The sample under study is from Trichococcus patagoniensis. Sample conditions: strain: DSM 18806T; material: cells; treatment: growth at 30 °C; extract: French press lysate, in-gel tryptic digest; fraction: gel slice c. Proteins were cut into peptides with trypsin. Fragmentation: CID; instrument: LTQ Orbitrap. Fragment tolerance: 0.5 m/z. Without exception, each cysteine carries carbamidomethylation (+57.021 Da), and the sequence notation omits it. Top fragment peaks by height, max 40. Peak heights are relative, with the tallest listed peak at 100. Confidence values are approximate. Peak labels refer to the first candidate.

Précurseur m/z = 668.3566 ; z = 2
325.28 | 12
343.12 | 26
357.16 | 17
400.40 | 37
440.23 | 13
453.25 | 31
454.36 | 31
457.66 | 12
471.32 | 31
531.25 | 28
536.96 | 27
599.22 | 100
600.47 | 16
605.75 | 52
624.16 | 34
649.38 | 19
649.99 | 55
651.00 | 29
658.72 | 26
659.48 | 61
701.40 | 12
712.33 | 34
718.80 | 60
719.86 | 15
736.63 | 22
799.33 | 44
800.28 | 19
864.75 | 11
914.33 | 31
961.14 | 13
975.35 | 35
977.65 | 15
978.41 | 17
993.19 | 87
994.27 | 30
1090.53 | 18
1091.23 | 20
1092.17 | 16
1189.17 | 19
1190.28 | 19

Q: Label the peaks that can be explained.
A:
mz,ion
343.12,y3
471.32,y4
599.22,y5
712.33,y6
799.33,y7
400.40,y7++
914.33,y8
457.66,y8++
531.25,y9++
536.96,b4
624.16,b5
993.19,b8
1090.53,b9
453.25,y4-H2O
975.35,b8-H2O
659.48,parent-H2O++
800.28,y7 13C
994.27,b8 13C

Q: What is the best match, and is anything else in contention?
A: [Gln->pyro-Glu]-QYFDSIKQPVK [99%]